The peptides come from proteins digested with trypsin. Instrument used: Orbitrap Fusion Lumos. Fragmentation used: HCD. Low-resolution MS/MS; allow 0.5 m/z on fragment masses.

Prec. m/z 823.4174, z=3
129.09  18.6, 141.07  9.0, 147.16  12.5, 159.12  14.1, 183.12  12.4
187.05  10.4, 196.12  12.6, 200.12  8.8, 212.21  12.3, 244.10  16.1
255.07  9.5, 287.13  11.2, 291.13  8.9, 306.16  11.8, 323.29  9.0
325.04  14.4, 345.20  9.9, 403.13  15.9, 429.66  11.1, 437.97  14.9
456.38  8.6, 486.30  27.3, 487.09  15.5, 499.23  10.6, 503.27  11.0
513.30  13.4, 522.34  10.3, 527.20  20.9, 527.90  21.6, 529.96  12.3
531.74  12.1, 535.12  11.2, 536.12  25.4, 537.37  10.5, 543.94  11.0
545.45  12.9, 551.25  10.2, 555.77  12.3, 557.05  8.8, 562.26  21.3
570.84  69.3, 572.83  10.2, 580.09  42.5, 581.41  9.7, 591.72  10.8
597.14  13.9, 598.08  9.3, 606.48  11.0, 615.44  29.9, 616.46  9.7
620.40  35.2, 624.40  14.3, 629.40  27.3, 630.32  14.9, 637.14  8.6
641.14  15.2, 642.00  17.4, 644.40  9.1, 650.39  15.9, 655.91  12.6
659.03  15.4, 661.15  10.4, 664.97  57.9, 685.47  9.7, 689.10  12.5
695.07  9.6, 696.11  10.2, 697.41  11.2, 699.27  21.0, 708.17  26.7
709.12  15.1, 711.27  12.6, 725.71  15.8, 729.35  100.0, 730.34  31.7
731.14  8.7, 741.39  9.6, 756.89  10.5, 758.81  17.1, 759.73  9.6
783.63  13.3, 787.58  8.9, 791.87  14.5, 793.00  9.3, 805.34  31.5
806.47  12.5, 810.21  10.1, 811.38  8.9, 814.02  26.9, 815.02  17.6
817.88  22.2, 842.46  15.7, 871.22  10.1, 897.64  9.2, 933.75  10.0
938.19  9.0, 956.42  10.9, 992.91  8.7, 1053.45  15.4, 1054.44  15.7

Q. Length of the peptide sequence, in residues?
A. A total of 25 residues.

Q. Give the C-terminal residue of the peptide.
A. Lysine, K.

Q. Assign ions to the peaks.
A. 147.16 (y1 +K), 244.10 (y2 +P), 345.20 (y3 +T), 503.27 (y5 +TG), 729.35 (y7 +PE), 842.46 (y8 +I), 956.42 (y9 +N), 606.48 (y12^2 +ASP), 306.16 (b3 +APH), 685.47 (b7), 580.09 (b12^2), 629.40 (b13^2 +V), 664.97 (b14^2 +A), 756.89 (b16^2 +SP), 814.02 (b17^2 +N), 620.40 (b13-H2O^2), 141.07 (a2), 570.84 (y11^2 or b12-H2O^2), 655.91 (y13^2 or b14-H2O^2), 805.34 (b17-H2O^2 or b17-NH3^2), 730.34 (y7+i)

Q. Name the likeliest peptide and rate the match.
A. APHKGPPGDDVSVASPNIPETGTPK
Confidence in the match: very strong
Not ruled out: -

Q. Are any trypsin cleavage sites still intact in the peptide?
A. 1, on the C-terminal side of K4.